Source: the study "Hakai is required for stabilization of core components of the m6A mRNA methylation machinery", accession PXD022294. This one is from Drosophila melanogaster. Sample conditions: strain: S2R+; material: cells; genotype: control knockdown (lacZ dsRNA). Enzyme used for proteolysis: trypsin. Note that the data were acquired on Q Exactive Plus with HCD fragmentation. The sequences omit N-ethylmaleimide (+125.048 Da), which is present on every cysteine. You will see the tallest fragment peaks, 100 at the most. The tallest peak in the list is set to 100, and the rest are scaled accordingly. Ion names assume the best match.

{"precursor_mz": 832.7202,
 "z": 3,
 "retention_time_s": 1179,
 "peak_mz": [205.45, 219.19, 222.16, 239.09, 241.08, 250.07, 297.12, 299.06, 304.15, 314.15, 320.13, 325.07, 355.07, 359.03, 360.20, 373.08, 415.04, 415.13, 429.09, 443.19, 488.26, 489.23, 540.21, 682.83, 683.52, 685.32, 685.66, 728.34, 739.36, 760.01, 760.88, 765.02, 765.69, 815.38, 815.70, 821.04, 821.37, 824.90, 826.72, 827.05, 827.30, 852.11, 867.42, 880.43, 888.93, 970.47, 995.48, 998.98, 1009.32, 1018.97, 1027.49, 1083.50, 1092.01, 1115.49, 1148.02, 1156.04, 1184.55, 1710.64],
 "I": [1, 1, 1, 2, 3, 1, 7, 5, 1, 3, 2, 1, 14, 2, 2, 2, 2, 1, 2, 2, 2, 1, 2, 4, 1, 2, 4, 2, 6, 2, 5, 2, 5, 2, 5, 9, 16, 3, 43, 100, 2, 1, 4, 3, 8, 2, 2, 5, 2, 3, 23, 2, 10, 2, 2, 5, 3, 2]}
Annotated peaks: 360.20 y3, 488.26 y4, 739.36 y7, 867.42 y8, 995.48 y9, 682.83 y13(2+), 760.88 y14(2+), 824.90 y15(2+), 888.93 y16(2+), 970.47 y17(2+), 998.98 y18(2+), 1027.49 y19(2+), 1092.01 y20(2+), 728.34 y20(3+), 1156.04 y21(2+), 1184.55 y22(2+), 314.15 b3, 443.19 b4, 815.38 b15(2+), 880.43 y16-NH3(2+), 1018.97 y19-NH3(2+), 1083.50 y20-NH3(2+), 297.12 b3-NH3, 540.21 b6-NH3, 1115.49 b10-NH3, 826.72 parent-H2O(3+), 827.05 parent-NH3(3+)
Rank 1: QGQEGGYQQRPSGQQQGGHQQGR
Confidence: confident, 99%
Molecular formula: C99H154N40O37; Mass error: -0.4 ppm; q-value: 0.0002; Residues the ladder does not order: P11-Q14, G17-H19, Q21-R23